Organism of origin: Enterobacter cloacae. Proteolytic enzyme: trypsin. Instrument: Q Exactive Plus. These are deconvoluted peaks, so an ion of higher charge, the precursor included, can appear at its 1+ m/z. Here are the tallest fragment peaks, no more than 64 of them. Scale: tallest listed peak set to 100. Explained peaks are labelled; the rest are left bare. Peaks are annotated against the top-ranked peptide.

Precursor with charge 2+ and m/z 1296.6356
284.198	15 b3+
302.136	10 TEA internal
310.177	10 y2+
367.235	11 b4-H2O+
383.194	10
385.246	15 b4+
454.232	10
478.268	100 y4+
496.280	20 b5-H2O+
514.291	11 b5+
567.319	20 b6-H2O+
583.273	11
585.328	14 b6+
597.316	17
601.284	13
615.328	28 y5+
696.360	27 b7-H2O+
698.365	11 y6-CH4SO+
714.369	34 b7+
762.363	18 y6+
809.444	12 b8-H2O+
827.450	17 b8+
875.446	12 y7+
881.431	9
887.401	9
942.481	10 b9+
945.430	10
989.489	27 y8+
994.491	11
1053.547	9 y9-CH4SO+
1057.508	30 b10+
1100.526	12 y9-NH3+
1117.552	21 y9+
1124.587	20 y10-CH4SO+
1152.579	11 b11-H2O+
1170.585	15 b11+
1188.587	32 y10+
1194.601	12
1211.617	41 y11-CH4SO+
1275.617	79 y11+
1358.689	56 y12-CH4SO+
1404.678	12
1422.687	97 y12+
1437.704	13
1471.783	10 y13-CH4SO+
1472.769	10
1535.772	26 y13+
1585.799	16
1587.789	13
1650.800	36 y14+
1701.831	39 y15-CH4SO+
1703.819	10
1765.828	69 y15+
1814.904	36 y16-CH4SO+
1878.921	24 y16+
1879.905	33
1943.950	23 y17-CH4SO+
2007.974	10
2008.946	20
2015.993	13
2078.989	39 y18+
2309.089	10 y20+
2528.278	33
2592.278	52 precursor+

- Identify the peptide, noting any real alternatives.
  GLLTEAELDDIFSAQNLM[Oxidation]HPAYK - 99%

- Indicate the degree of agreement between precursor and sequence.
  The calculated m/z is 1296.6362, so the error is -0.4 ppm.

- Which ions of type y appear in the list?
  y2, y4, y5, y6, y7, y8, y9, y10, y11, y12, y13, y14, y15, y16, y18 and y20.

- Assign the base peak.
  Ion: y4+. m/z: 478.268. Corresponds to the last 4 residues (PAYK), charge 1+.